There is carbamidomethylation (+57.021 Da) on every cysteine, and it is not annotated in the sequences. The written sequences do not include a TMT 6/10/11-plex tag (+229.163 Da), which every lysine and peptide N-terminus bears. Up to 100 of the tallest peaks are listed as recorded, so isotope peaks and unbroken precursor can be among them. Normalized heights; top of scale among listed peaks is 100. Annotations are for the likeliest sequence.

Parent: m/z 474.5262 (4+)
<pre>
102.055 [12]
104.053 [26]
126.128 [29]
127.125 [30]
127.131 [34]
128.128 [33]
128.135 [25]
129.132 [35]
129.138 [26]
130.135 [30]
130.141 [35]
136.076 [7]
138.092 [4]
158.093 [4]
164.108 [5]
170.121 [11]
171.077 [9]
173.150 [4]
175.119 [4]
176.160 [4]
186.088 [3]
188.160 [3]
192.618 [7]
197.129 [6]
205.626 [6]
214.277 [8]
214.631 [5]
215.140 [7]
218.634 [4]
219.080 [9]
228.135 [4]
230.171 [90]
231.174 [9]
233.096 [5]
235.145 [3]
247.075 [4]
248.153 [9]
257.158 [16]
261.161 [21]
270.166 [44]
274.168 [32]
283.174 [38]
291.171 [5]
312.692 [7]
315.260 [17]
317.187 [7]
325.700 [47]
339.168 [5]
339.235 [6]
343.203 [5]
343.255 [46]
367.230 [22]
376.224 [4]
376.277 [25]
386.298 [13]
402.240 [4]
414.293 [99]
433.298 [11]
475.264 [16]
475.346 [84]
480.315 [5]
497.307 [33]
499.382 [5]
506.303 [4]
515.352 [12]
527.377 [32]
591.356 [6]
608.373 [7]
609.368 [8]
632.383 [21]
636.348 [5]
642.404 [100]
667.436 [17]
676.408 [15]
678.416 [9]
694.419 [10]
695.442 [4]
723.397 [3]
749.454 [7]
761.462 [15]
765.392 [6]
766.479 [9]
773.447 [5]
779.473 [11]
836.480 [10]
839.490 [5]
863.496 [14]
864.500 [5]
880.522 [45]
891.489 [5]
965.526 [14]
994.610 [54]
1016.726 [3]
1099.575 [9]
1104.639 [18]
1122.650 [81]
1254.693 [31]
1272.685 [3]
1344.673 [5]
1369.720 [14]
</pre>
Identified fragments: 376.277 -> y1 +K, 695.442 -> y3 +YR, 766.479 -> y4 +A, 880.522 -> y5 +N, 497.307 -> y6 2+ +I, 1122.650 -> y7 +E, 343.255 -> b1 +L, 414.293 -> b2 +A, 527.377 -> b3 +L, 642.404 -> b4 +D, 773.447 -> b5 +M, 515.352 -> y2-NH3, 678.416 -> y3-NH3, 749.454 -> y4-NH3, 863.496 -> y5-NH3, 1104.639 -> y7-H2O, 315.260 -> a1, 386.298 -> a2, 499.382 -> a3, 158.093 -> internal-NA-CO, 186.088 -> internal-NA, 219.080 -> internal-DM-CO, 228.135 -> internal-IN, 247.075 -> internal-DM, 102.055 -> immonium E, 104.053 -> immonium M, 136.076 -> immonium Y, 230.171 -> whole tag, 126.128 -> tag reporter, 127.125 -> tag reporter, 127.131 -> tag reporter, 128.128 -> tag reporter, 128.135 -> tag reporter, 129.132 -> tag reporter, 129.138 -> tag reporter, 130.135 -> tag reporter, 130.141 -> tag reporter, 231.174 -> whole tag isotope, 864.500 -> y5-NH3 isotope
Proposed sequence: LALDMEINAYRK [very high]
Modified residues: only the fixed ones; Molecular formula: C79[13C]8H145N19[15N]2O23S; Calculated monoisotopic mass: 1894.0752 Da; Precursor error: +0.3 ppm; Bond coverage: 10 of 11; From protein: Lamin-B2 (LMNB2, Q03252); Protein positions: 382-393

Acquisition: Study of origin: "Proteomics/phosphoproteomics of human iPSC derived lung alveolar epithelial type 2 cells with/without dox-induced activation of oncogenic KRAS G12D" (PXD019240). The sample is from Homo sapiens. Conditions of this sample: strain: iPSC line with NKX2-1 GFP and SFTPC tdTomato reporters; material: iPSC-derived alveolar epithelial type 2 cells; genotype: doxycycline-inducible KRAS G12D in AAVS1; extract: whole proteome; tmt mix: doxycycline vs vehicle. The proteins were cleaved with trypsin. Instrument of acquisition: Q Exactive HF-X. Processing: isotope clusters collapsed and converted to charge 1; other peaks left as measured.